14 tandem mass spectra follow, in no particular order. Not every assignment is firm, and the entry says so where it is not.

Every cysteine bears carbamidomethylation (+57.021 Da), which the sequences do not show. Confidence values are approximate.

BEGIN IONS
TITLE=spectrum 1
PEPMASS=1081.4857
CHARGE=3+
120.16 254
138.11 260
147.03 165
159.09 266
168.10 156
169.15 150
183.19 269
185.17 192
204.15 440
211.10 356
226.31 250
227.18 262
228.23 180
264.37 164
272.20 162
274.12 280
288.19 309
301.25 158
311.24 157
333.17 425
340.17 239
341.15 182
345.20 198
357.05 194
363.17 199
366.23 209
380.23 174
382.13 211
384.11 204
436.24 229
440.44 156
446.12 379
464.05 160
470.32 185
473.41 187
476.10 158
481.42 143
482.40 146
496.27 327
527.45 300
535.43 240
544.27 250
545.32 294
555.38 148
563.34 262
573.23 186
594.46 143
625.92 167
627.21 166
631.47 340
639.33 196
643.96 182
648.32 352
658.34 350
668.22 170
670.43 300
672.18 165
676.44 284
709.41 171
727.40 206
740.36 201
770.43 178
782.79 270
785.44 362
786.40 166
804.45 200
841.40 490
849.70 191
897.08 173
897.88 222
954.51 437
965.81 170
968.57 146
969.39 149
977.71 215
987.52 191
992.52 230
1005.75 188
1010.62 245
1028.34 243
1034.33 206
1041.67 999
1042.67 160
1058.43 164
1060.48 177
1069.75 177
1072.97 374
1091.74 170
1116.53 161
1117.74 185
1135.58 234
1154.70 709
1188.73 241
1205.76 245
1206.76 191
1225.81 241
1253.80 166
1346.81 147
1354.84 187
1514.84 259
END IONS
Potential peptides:
1) FSQTVLGADSEALTDS[Phospho]WEALSLDTEYWK [low, 50%]
2) FSQTVLGADSEALT[Phospho]DSWEALSLDTEYWK [very low, 30%]
3) FSQTVLGADS[Phospho]EALTDSWEALSLDTEYWK [very low, 15%]
Ion assignments for the leading candidate: y1 at 147.03, y2 at 333.17, y3 at 496.27, y6 at 841.40, y7 at 954.51, y8 at 1041.67, y9 at 1154.70, y10 at 1225.81, y11 at 1354.84, b3 at 363.17, b5 at 563.34, b6 at 676.44, b8 at 804.45, b11 at 1135.58, y5-NH3 at 709.41, y17-H3PO4^2+ at 1005.75, b3-H2O at 345.20, b5-H2O at 545.32, b6-H2O at 658.34, a4 at 436.24, F immonium at 120.16, W immonium at 159.09, y8 M+1 at 1042.67

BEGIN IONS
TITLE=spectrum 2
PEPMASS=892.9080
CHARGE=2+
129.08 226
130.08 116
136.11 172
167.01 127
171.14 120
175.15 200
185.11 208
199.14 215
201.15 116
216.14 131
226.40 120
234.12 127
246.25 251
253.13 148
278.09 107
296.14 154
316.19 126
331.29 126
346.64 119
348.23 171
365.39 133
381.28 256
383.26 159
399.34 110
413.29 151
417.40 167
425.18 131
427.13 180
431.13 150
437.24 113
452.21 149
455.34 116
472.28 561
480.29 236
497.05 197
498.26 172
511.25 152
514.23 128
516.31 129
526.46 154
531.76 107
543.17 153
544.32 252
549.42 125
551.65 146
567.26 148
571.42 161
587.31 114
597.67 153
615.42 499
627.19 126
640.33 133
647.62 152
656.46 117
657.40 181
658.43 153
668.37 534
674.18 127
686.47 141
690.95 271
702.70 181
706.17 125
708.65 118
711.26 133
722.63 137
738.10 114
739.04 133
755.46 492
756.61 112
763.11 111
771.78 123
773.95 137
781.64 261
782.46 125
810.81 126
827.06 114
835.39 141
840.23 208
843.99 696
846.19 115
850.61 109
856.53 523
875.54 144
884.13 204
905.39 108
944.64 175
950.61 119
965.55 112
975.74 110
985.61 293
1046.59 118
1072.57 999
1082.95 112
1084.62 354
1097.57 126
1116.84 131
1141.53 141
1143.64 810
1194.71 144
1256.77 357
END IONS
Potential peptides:
1) YS[Phospho]PTLASETSPVPEAR [fairly high, 95%]
2) YSPT[Phospho]LASETSPVPEAR [very low, 5%]
PTMs: phosphorylation on S2 | Chemical formula: C74H118N19O30P | Share of listed intensity explained: 37%
Ion assignments for the leading candidate: y1 at 175.15, y2 at 246.25, y4 at 472.28, y5 at 571.42, y6 at 668.37, y7 at 755.46, y8 at 856.53, y9 at 985.61, y10 at 1072.57, y11 at 1143.64, y12 at 1256.77, b4-H2O at 511.25, b5-H3PO4 at 544.32, b6-H3PO4 at 615.42, precursor-H3PO4^2+ at 843.99, precursor-H2O^2+ at 884.13, y7 M+1 at 756.61

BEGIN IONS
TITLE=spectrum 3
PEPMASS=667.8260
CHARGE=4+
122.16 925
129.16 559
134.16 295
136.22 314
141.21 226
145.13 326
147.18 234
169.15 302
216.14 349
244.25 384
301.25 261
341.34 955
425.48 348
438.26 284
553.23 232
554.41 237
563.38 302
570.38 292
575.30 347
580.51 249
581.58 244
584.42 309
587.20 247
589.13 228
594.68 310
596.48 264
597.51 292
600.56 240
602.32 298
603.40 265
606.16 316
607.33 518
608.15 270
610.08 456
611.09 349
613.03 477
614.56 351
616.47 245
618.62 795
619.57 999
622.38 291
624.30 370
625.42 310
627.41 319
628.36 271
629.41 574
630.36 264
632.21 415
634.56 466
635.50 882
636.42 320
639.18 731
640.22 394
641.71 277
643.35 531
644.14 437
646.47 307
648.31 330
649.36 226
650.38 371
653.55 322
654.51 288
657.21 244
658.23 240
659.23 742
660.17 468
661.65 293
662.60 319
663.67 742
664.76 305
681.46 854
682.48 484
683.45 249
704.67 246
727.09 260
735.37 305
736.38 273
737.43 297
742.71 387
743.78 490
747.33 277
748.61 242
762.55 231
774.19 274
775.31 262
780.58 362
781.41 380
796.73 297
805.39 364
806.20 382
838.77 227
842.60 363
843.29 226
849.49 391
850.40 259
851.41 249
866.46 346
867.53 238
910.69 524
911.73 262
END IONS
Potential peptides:
1) SGAILHSS[Phospho]PESASHQLHPAPPDKPK [medium, 70%]
2) SGAILHS[Phospho]SPESASHQLHPAPPDKPK [very low, 20%]
Ion assignments for the leading candidate: y1 at 147.18, y2 at 244.25, y5 at 584.42, y6 at 681.46, y8 at 849.49, y15^2+ at 805.39, y16^3+ at 580.51, b2 at 145.13, b3 at 216.14, b17^2+ at 910.69, precursor-H3PO4^4+ at 643.35, y6 M+1 at 682.48, y8 M+1 at 850.40

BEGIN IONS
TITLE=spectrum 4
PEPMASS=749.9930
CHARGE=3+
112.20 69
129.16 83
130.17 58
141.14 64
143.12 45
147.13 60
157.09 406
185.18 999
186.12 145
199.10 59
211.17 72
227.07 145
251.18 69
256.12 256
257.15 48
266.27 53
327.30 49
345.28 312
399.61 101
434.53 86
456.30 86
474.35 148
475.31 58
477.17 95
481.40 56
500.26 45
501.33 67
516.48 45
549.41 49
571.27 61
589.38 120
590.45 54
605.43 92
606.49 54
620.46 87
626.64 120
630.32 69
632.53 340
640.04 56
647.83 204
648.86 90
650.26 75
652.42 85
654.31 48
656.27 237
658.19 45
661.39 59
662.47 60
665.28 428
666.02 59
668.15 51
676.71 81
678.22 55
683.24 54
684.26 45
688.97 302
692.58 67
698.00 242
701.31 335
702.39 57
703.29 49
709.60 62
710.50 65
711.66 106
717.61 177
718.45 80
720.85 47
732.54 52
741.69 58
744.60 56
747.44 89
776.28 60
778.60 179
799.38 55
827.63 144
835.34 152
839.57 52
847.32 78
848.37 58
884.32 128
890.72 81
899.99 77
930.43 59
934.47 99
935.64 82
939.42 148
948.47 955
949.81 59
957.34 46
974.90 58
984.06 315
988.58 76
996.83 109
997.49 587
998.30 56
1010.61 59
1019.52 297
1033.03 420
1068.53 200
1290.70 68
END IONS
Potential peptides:
1) IAAPELHKGDS[Phospho]DSEEDEPTK [medium, 80%]
2) IAAPELHKGDSDS[Phospho]EEDEPTK [very low, 20%]
Ion assignments for the leading candidate: y1 at 147.13, y3 at 345.28, y4 at 474.35, y5 at 589.38, y8 at 934.47, y14^2+ at 827.63, y15^2+ at 884.32, y16^2+ at 948.47, y17^2+ at 996.83, y17^3+ at 665.28, y18^3+ at 688.97, b2 at 185.18, b3 at 256.12, b7 at 732.54, y1-H2O at 129.16, y3-H2O at 327.30, y4-H2O at 456.30, y14-H3PO4^2+ at 778.60, y16-H2O^2+ at 939.42, b13-H3PO4^2+ at 652.42, a2 at 157.09, y17-H3PO4^3+ or y16^3+ at 632.53, b13^2+ or b19^3+ at 701.31, precursor-H3PO4^3+ at 717.61, y4 M+1 at 475.31, y5 M+1 at 590.45

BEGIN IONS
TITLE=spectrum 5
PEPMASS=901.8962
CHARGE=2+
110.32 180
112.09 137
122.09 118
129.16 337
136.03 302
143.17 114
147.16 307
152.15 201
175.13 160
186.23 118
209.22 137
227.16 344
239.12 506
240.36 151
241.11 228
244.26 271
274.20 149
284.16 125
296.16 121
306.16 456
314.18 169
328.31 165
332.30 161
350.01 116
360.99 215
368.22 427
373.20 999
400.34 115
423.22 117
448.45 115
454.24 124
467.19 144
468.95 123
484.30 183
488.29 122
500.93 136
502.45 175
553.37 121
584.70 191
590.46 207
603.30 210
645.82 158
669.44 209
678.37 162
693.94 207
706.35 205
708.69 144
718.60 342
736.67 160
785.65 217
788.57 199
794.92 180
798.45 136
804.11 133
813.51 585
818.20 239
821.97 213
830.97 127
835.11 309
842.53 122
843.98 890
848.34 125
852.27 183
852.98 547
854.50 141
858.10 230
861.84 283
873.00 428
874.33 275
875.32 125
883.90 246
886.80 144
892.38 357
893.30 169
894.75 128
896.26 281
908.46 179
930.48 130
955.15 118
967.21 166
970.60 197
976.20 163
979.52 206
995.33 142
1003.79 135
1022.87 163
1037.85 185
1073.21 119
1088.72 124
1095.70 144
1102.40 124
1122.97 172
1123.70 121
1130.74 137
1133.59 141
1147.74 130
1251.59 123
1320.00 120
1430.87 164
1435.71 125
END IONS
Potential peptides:
1) HTEPNETT[Phospho]PLTEPEK [fairly high, 85%]
2) HTEPNET[Phospho]TPLTEPEK [very low, 10%]
PTMs: phosphorylation on T8 | Chemical formula: C73H116N19O32P | Share of listed intensity explained: 24%
Ion assignments for the leading candidate: y1 at 147.16, y3 at 373.20, y5 at 603.30, y7 at 813.51, y12 at 1435.71, y12^2+ at 718.60, b2 at 239.12, b3 at 368.22, y1-H2O at 129.16, y4-H2O at 484.30, b8-H3PO4 at 892.38, precursor-H3PO4^2+ at 852.98, b8-H3PO4 M+1 at 893.30

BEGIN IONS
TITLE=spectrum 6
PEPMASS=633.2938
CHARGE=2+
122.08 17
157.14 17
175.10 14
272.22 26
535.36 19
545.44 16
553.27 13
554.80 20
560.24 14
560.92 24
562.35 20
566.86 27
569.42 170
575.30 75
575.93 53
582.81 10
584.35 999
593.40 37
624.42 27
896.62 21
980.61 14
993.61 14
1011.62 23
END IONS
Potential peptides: unknown

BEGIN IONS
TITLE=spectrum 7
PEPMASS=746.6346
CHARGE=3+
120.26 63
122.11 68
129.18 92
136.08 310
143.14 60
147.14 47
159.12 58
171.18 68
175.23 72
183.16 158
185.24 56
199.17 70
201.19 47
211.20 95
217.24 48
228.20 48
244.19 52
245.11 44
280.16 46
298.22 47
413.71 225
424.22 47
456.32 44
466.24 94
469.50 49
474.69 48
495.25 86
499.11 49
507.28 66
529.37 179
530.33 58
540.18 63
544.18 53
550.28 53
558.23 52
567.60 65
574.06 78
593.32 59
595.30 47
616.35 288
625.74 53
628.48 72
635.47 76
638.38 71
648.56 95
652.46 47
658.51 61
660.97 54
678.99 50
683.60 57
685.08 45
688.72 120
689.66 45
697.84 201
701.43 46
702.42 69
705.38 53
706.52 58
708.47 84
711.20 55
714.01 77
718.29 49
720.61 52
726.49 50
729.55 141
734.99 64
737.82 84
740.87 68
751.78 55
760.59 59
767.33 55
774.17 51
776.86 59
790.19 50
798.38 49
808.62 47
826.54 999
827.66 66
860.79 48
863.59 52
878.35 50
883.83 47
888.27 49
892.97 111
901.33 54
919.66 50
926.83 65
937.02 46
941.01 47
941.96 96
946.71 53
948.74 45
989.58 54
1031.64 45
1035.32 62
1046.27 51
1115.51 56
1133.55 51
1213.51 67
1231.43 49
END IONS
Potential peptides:
1) SRS[Phospho]S[Phospho]SVGS[Phospho]SSSYPISPAVSR [very low, 15%]
2) SRSS[Phospho]S[Phospho]VGS[Phospho]SSSYPISPAVSR [very low, 10%]
3) SRS[Phospho]SS[Phospho]VGS[Phospho]SSSYPISPAVSR [very low, 10%]
4) SRS[Phospho]S[Phospho]S[Phospho]VGSSSSYPISPAVSR [very low, 10%]
Ion assignments for the leading candidate: y1 at 175.23, y5 at 529.37, y6 at 616.35, y7 at 729.55, y8 at 826.54, y8^2+ at 413.71, y9 at 989.58, y14^2+ at 737.82, b11-H2O at 1231.43, b12-H2O^2+ at 697.84, Y immonium at 136.08, y5 M+1 at 530.33, y8 M+1 at 827.66

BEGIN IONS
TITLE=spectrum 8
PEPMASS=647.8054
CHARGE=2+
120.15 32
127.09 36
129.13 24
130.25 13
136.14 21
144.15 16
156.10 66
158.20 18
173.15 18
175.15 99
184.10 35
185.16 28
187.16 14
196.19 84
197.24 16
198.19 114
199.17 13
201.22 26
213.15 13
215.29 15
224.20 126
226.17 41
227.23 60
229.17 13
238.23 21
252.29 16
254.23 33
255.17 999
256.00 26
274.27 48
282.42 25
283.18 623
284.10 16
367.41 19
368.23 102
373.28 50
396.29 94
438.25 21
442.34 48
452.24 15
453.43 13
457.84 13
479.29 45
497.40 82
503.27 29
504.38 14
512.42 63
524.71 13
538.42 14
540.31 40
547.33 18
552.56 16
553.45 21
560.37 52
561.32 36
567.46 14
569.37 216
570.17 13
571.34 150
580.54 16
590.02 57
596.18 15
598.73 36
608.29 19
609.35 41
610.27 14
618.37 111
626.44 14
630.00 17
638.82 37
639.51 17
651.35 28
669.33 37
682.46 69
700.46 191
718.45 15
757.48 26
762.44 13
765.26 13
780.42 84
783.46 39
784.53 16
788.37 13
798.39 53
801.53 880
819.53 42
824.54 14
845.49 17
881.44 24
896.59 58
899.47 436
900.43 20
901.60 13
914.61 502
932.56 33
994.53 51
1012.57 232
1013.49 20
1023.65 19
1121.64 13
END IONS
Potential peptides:
1) QPGLGSQDVVS[Phospho]K [fairly high, 95%]
PTMs: phosphorylation on S11 | Chemical formula: C51H88N15O22P | Share of listed intensity explained: 60%
Ion assignments: y8 at 899.47, y9 at 1012.57, b2 at 226.17, b3 at 283.18, b4 at 396.29, b6 at 540.31, b8 at 783.46, y1-H2O at 129.13, y5-H2O at 609.35, y8-H3PO4 at 801.53, y8-H2O at 881.44, y9-H3PO4 at 914.61, y9-H2O at 994.53, b7-NH3 at 651.35, a2 at 198.19, a3 at 255.17, a4 at 368.23, precursor-H2O^2+ at 638.82, y5-H2O M+1 at 610.27, b8 M+1 at 784.53, y8 M+1 at 900.43, y9 M+1 at 1013.49

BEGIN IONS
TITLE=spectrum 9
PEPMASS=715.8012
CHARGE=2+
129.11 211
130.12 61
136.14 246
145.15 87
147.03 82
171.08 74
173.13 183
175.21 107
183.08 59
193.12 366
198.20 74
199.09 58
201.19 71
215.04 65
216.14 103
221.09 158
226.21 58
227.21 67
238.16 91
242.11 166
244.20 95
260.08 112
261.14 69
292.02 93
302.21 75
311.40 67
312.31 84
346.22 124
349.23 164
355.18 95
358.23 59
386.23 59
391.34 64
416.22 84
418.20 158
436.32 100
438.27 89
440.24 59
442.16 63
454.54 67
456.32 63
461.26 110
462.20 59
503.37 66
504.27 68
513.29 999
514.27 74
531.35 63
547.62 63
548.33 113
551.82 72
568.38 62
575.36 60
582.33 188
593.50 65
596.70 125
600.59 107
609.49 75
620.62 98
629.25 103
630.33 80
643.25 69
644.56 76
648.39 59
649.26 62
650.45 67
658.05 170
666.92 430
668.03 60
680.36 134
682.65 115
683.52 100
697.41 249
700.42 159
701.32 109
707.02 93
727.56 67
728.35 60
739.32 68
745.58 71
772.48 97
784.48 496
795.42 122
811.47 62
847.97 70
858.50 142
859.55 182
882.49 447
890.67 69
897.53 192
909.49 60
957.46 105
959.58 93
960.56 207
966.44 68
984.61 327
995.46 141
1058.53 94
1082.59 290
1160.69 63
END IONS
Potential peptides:
1) GYQSLSDS[Phospho]PPGSR [high, 98%]
PTMs: phosphorylation on S8 | Chemical formula: C56H88N17O25P | Share of listed intensity explained: 47%
Ion assignments: y1 at 175.21, y4 at 416.22, y5 at 513.29, y6 at 680.36, y7 at 795.42, y8 at 882.49, y9 at 995.46, y10 at 1082.59, b2 at 221.09, b3 at 349.23, b4 at 436.32, y2-H2O at 244.20, y3-NH3 at 302.21, y6-H3PO4 at 582.33, y7-H3PO4 at 697.41, y8-H3PO4 at 784.48, y9-H3PO4 at 897.53, y10-H3PO4 at 984.61, b4-H2O at 418.20, b5-H2O at 531.35, a2 at 193.12, precursor-H3PO4^2+ at 666.92, precursor-H2O^2+ at 707.02, Y immonium at 136.14, y5 M+1 at 514.27

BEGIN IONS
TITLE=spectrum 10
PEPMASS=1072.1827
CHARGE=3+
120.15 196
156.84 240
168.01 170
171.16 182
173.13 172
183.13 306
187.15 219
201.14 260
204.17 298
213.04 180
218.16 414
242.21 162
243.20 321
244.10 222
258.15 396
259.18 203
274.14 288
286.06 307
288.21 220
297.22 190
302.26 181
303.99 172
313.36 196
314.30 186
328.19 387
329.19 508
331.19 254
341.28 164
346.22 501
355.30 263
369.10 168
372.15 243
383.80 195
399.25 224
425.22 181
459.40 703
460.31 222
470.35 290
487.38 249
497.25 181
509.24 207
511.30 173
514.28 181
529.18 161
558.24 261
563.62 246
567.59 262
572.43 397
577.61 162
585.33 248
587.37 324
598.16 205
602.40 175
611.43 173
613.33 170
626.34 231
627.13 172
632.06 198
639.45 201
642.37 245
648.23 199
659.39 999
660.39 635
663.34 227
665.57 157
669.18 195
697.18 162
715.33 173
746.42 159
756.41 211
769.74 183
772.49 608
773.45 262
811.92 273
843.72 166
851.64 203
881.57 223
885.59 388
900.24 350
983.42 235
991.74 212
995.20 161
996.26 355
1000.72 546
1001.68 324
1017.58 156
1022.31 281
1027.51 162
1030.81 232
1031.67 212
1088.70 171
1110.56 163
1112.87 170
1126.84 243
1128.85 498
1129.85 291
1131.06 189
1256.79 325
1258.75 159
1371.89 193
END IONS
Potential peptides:
1) LSDSTTGADSLLDISS[Phospho]EADQQDLLSLLQAK [very low, 25%]
2) LSDSTTGADSLLDIS[Phospho]SEADQQDLLSLLQAK [very low, 25%]
3) LSDSTTGADS[Phospho]LLDISSEADQQDLLSLLQAK [very low, 15%]
4) LS[Phospho]DSTTGADSLLDISSEADQQDLLSLLQAK [very low, 5%]
Ion assignments for the leading candidate: y2 at 218.16, y3 at 346.22, y4 at 459.40, y5 at 572.43, y6 at 659.39, y7 at 772.49, y8 at 885.59, y9 at 1000.72, y10 at 1128.85, y11 at 1256.79, y12 at 1371.89, y18^2+ at 1027.51, b2 at 201.14, y3-H2O at 328.19, y3-NH3 at 329.19, y6-NH3 at 642.37, b2-H2O at 183.13, b8-H2O at 715.33, b20-H3PO4^2+ at 995.20, a2 at 173.13, a3 at 288.21, y4 M+1 at 460.31, y9 M+1 at 1001.68, y10 M+1 at 1129.85

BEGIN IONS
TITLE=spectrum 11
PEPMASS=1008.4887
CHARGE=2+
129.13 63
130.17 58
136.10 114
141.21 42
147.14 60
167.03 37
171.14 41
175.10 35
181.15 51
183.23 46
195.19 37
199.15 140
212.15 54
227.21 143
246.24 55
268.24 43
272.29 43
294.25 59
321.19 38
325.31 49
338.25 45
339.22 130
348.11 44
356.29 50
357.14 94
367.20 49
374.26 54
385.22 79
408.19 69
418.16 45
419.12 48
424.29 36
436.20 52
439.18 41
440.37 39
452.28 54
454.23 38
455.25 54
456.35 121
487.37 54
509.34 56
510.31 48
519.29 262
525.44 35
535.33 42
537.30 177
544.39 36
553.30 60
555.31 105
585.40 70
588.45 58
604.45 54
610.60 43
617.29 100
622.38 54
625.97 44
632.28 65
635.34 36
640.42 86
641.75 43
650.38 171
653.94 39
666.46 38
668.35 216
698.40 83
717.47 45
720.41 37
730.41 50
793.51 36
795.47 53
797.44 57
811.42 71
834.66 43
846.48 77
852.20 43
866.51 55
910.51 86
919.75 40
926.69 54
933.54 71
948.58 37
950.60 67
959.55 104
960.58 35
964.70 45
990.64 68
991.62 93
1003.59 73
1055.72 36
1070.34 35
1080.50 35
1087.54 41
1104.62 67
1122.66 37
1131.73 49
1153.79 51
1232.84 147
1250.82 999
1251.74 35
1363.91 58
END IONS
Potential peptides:
1) ESAS[Phospho]PTIPNLDLLEAHTK [medium, 70%]
2) ES[Phospho]ASPTIPNLDLLEAHTK [very low, 25%]
Ion assignments for the leading candidate: y1 at 147.14, y3 at 385.22, y4 at 456.35, y5 at 585.40, y6 at 698.40, y7 at 811.42, y8 at 926.69, y10 at 1153.79, y11 at 1250.82, y12 at 1363.91, b4 at 455.25, y1-H2O at 129.13, y7-H2O at 793.51, y11-H2O at 1232.84, b2-H2O at 199.15, b4-H3PO4 at 357.14, b5-H3PO4 at 454.23, b6-H3PO4 at 555.31, b6-H2O at 635.34, b7-H3PO4 at 668.35, y11 M+1 at 1251.74

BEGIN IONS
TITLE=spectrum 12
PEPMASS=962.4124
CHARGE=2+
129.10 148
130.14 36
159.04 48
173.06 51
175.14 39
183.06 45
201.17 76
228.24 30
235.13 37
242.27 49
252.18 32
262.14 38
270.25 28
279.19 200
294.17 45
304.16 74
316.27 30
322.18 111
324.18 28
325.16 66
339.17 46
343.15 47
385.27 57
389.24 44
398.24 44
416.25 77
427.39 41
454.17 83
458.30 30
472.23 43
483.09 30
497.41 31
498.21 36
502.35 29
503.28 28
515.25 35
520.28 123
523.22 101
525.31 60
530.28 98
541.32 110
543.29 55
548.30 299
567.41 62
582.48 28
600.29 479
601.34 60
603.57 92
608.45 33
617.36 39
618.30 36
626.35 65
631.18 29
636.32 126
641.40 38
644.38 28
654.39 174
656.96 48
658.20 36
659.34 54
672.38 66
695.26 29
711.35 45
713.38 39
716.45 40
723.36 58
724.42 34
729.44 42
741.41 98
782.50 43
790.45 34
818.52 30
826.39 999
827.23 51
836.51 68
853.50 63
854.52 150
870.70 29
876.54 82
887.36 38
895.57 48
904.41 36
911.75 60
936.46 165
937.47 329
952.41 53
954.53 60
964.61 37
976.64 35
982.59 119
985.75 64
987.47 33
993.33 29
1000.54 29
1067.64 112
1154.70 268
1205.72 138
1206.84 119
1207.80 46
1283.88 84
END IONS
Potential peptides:
1) LSSS[Phospho]WESLQPEPSHPY [low, 50%]
2) LSS[Phospho]SWESLQPEPSHPY [low, 40%]
3) LS[Phospho]SSWESLQPEPSHPY [very low, 5%]
Ion assignments for the leading candidate: y2 at 279.19, y3 at 416.25, y5 at 600.29, y6 at 729.44, y7 at 826.39, y8 at 954.53, y9 at 1067.64, y10 at 1154.70, y11 at 1283.88, b2 at 201.17, b5 at 641.40, y3-H2O at 398.24, y6-H2O at 711.35, y8-H2O at 936.46, y8-NH3 at 937.47, b3-H2O at 270.25, b5-H3PO4 at 543.29, b6-H3PO4 at 672.38, b8-H2O at 952.41, b9-H3PO4 at 1000.54, W immonium at 159.04, y5 M+1 at 601.34, y7 M+1 at 827.23

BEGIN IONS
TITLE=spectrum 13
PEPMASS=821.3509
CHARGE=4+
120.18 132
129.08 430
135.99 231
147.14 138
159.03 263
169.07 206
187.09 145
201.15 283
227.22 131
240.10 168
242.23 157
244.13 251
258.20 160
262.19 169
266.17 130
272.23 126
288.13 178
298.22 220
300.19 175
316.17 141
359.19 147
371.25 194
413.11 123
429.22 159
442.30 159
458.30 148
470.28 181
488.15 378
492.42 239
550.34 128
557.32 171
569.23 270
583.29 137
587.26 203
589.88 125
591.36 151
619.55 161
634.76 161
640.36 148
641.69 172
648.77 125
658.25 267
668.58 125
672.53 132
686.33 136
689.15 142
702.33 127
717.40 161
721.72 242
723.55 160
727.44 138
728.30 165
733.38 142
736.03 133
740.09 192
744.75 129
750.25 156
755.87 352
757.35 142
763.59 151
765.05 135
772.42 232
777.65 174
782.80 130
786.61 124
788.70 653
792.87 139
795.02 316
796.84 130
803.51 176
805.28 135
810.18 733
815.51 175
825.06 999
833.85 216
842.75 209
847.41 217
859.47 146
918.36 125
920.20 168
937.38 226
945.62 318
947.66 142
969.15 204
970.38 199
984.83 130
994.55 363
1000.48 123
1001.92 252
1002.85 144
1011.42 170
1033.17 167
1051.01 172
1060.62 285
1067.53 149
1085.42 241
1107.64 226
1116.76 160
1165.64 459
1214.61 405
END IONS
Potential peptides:
1) VSAEAEVAPVS[Phospho]PEVTQEVVEEHCAS[Phospho]PEDK [fairly high, 95%]
PTMs: phosphorylation on S11 and phosphorylation on S25 | Chemical formula: C131H210N34O58P2S | Share of listed intensity explained: 30%
Ion assignments: y1 at 147.14, y2 at 262.19, y4 at 488.15, y16^2+ at 969.15, y19^2+ at 1165.64, b2 at 187.09, b3 at 258.20, b5 at 458.30, b6 at 587.26, b7 at 686.33, b8 at 757.35, b14^2+ at 723.55, y1-H2O at 129.08, y5-H3PO4 at 557.32, y13-H3PO4^2+ at 755.87, b2-H2O at 169.07, b3-H2O at 240.10, b6-H2O at 569.23, b16-H3PO4^2+ at 788.70, a2 at 159.03, y21-H3PO4^3+ or y20^3+ at 810.18, y21-H3PO4^2+ or y20^2+ at 1214.61

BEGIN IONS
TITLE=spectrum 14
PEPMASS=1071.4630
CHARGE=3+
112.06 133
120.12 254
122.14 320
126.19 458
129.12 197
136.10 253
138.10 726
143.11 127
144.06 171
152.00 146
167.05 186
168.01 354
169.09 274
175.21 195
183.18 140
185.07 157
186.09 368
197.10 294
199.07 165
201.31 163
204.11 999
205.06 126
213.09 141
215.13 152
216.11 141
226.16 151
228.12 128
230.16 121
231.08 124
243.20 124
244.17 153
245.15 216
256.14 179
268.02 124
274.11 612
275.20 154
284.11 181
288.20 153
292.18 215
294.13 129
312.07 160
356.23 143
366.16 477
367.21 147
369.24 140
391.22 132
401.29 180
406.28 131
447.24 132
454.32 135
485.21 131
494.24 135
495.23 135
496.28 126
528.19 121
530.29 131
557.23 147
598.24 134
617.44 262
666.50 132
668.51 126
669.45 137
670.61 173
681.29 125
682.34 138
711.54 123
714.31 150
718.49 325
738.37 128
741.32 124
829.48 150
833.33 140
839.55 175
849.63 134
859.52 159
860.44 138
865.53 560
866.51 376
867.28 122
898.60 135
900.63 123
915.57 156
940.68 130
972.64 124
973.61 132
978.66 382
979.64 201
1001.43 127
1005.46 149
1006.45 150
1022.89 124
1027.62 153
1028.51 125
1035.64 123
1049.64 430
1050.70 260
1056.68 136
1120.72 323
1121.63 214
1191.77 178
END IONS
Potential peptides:
1) VYQTS[Phospho]PTDEDEEDEESSAAALFTSELLR [medium, 70%]
2) VYQT[Phospho]SPTDEDEEDEESSAAALFTSELLR [very low, 10%]
3) VYQTSPT[Phospho]DEDEEDEESSAAALFTSELLR [very low, 5%]
Ion assignments for the leading candidate: y1 at 175.21, y2 at 288.20, y3 at 401.29, y5 at 617.44, y6 at 718.49, y7 at 865.53, y8 at 978.66, y9 at 1049.64, y10 at 1120.72, y11 at 1191.77, y19^2+ at 1056.68, b3 at 391.22, b2-H2O at 245.15, b6-H2O at 738.37, F immonium at 120.12, Y immonium at 136.10, y7 M+1 at 866.51, y8 M+1 at 979.64, y9 M+1 at 1050.70, y10 M+1 at 1121.63

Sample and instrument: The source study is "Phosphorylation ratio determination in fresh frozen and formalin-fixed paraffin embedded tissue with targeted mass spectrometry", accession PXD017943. The sample was taken from Homo sapiens. The study tests whether targeted parallel reaction monitoring (PRM) can determine phosphorylation ratios of selected phosphosites (AHNAK, CAMK2D, EIF4B, EGFR) in formalin-fixed paraffin-embedded (FFPE) tissue as well as in fresh frozen (FF) tissue. Normal brain and glioblastoma tissues were processed in parallel as FF and FFPE, with stable isotope labelled peptide spikes and repeated processing and injections to assess reproducibility. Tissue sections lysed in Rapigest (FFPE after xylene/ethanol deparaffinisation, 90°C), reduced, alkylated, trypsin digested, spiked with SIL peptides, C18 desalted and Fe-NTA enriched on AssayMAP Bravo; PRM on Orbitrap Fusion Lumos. Spectra were acquired on Orbitrap Fusion Lumos. Low-resolution MS/MS; allow 0.5 m/z on fragment masses.